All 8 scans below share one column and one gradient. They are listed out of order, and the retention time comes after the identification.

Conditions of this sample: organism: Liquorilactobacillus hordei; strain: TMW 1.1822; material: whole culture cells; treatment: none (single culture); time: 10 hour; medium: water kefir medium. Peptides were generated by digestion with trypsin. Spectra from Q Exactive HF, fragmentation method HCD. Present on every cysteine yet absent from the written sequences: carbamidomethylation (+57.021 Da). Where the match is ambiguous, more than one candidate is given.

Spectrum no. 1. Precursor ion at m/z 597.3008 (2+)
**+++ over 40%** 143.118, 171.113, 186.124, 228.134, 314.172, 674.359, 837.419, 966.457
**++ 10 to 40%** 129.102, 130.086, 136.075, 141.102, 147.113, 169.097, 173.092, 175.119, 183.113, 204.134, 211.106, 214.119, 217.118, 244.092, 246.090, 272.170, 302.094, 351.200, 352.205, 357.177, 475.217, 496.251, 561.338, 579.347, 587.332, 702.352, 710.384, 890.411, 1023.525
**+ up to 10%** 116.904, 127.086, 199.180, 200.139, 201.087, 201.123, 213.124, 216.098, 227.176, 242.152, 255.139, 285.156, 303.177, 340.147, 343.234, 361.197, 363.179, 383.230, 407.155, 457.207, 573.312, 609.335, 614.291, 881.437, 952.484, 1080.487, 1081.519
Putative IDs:
1) LNEYSGNLQR | 0.99
Peaks accounted for: 136.075: immonium Y, 175.119: y1, 200.139: a2, 211.106: b2-NH3, 228.134: b2, 285.156: internal GNL, 303.177: y2, 340.147: b3-NH3, 357.177: b3, 407.155: internal NEY, 475.217: y8-NH3²⁺, 587.332: y5, 674.359: y6, 837.419: y7, 966.457: y8
Apparently also in the isolation window: AVANQTIYGTR (2+), giving 171.113: b2, 242.152: b3, 496.251: y4, 609.335: y5, 710.384: y6, 952.484: y8, 1023.525: y9
Recorded at 40.0 min

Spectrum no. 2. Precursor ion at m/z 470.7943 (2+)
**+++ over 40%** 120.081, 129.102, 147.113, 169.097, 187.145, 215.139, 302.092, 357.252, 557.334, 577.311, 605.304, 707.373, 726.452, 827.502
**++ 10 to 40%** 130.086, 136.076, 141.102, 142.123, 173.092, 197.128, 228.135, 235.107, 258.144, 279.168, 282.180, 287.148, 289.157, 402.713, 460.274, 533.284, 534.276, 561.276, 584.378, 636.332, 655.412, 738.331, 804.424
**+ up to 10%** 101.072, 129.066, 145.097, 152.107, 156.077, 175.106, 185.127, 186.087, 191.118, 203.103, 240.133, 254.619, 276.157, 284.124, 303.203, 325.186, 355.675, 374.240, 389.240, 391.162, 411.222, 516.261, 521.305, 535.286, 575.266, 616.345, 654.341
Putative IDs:
1) ITAAINPIK | 0.99
Peaks accounted for: 129.102: y1-H2O, 130.086: y1-NH3, 147.113: y1, 187.145: a2, 197.128: b2-H2O, 215.139: b2, 325.186: internal INP, 357.252: y3, 584.378: y5, 655.412: y6, 726.452: y7, 827.502: y8
Apparently also in the isolation window: FRETAPADFAGVK (3+), giving 303.203: y3, 374.240: y4, 521.305: y5, 605.304: b5, 636.332: y6, 707.373: y7, 804.424: y8
Recorded at 57.0 min

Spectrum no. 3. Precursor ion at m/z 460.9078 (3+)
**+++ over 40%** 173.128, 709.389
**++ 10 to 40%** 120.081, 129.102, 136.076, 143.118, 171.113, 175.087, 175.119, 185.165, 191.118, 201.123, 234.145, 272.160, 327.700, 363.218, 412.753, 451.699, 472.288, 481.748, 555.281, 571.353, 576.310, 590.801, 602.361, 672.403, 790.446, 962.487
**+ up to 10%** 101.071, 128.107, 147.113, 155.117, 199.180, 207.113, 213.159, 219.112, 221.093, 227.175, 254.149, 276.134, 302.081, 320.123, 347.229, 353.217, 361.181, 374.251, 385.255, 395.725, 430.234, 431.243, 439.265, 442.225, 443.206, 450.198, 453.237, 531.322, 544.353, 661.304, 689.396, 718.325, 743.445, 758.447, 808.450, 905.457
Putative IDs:
1) TVAFGDTLSDKAR | 0.99
Peaks accounted for: 120.081: immonium F, 173.128: a2, 175.119: y1, 201.123: b2, 254.149: b3-H2O, 272.160: b3, 276.134: internal AFG, 320.123: internal FGD, 374.251: y3, 395.725: y7²⁺, 453.237: y8²⁺, 481.748: y9²⁺, 555.281: y10²⁺, 576.310: y5, 590.801: y11²⁺, 689.396: y6, 790.446: y7, 962.487: y9
Recorded at 53.1 min

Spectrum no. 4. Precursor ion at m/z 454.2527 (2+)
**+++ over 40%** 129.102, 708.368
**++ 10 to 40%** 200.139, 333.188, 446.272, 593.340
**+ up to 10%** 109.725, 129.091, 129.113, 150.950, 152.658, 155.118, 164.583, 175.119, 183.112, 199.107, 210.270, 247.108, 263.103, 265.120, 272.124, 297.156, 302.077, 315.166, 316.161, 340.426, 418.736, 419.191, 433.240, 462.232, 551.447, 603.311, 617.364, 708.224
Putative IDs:
1) AKDFITGR | 0.99
Peaks accounted for: 129.113: immonium R, 175.119: y1, 183.112: b2-NH3, 200.139: b2, 263.103: internal DF, 297.156: b3-H2O, 315.166: b3, 316.161: y3-NH3, 333.188: y3, 418.736: y7²⁺, 446.272: y4, 462.232: b4, 593.340: y5, 708.368: y6
Recorded at 35.0 min

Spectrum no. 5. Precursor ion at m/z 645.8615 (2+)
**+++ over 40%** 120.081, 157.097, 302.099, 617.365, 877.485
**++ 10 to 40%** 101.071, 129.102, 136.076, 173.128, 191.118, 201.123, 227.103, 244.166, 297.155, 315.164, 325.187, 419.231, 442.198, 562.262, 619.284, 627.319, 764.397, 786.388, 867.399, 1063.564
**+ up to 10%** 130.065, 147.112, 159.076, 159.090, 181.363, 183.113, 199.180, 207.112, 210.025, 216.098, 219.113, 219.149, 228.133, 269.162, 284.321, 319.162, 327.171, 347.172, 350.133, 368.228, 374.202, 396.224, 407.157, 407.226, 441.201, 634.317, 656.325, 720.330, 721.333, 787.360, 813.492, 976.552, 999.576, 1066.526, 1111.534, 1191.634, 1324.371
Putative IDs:
1) VGASVIM(ox)PIYPK | 0.99
Peaks accounted for: 129.102: a2, 136.076: immonium Y, 147.112: y1, 157.097: b2, 216.098: internal GAS, 228.133: b3, 244.166: y2, 297.155: b4-H2O, 315.164: b4, 396.224: b5-H2O, 407.226: y3, 617.365: y5, 764.397: y6, 877.485: y7, 976.552: y8, 1191.634: y11
Recorded at 83.0 min

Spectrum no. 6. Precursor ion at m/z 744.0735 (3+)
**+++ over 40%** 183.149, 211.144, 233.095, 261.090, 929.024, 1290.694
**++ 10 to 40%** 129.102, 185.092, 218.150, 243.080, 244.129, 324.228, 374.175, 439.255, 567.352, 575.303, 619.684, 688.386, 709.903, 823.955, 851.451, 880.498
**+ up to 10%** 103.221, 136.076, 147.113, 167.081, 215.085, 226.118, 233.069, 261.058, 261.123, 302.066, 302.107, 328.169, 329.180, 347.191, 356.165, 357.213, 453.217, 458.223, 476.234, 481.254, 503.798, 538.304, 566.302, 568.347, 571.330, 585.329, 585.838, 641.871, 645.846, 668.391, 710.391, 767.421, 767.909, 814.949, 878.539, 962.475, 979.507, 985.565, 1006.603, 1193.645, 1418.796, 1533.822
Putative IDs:
1) EMLPIIDKPTIQYIVEEAK | 0.99
Peaks accounted for: 129.102: y1-H2O, 136.076: immonium Y, 147.113: y1, 183.149: internal LP-CO, 211.144: internal LP, 218.150: y2, 233.095: a2, 243.080: b2-H2O, 244.129: internal DK, 261.090: b2, 324.228: internal LPI, 329.180: y3-H2O, 347.191: y3, 356.165: b3-H2O, 357.213: internal IDK, 374.175: b3, 439.255: internal PIID, 453.217: b4-H2O, 458.223: y4-H2O, 476.234: y4, 481.254: y8-H2O²⁺, 566.302: b5-H2O, 567.352: internal PIIDK, 575.303: y5, 619.684: y16³⁺, 645.846: y11²⁺, 688.386: y6, 709.903: y12²⁺, 767.421: y13²⁺, 814.949: y14-H2O²⁺, 823.955: y14²⁺, 851.451: y7, 880.498: y15²⁺, 929.024: y16²⁺, 962.475: y8-NH3, 979.507: y8, 985.565: y17²⁺, 1193.645: y10, 1290.694: y11, 1418.796: y12, 1533.822: y13
Recorded at 105.6 min

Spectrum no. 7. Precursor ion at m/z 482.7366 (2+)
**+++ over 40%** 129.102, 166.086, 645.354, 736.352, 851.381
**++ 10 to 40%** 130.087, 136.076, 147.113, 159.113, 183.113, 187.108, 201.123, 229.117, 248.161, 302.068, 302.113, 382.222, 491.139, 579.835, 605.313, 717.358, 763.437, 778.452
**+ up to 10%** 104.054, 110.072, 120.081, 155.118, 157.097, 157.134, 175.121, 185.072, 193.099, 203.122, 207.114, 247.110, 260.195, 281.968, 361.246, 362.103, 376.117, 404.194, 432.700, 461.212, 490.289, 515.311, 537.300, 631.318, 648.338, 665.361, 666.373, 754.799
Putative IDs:
1) IDMDEITK | 0.99
Peaks accounted for: 104.054: immonium M, 129.102: y1-H2O, 130.087: y1-NH3, 147.113: y1, 201.123: a2, 229.117: b2, 248.161: y2, 361.246: y3, 362.103: internal DMD, 376.117: internal MDE, 490.289: y4, 605.313: y5, 736.352: y6, 851.381: y7
Recorded at 58.4 min

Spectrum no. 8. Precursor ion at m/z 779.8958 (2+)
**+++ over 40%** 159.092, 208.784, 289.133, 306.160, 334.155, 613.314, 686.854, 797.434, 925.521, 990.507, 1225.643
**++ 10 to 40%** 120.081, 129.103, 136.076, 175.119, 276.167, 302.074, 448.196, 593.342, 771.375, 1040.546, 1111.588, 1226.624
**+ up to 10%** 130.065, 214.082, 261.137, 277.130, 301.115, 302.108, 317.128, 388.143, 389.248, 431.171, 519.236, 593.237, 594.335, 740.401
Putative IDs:
1) WFNADKGFGFITR | 0.99
Peaks accounted for: 120.081: immonium F, 159.092: immonium W, 175.119: y1, 276.167: y2, 301.115: internal NAD, 306.160: a2, 334.155: b2, 389.248: y3, 431.171: b3-NH3, 448.196: b3, 519.236: b4, 593.342: y5, 613.314: y11²⁺, 686.854: y12²⁺, 740.401: y6, 771.375: precursor-NH3²⁺, 797.434: y7, 925.521: y8, 1040.546: y9, 1111.588: y10, 1225.643: y11
Recorded at 91.0 min